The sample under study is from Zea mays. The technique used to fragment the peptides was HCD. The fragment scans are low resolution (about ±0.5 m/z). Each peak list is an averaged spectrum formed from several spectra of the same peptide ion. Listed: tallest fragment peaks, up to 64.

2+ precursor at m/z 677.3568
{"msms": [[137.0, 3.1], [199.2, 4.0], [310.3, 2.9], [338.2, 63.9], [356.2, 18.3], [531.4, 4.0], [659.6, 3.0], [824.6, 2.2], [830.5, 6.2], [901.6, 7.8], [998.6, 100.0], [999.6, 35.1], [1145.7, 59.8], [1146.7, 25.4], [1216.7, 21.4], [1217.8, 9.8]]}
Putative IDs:
1. HAFPALWNLER [99%]
Monoisotopic mass: 1352.6990 Da; Share of listed intensity explained: 97%
Peak annotations:
ion	m/z
b6-H2O++	310.3
b3-H2O+	338.2
b3+	356.2
y4+	531.4
y6+	830.5
y7+	901.6
y8+	998.6
y8+ iso1	999.6
y9+	1145.7
y9+ iso1	1146.7
y10+	1216.7
y10+ iso1	1217.8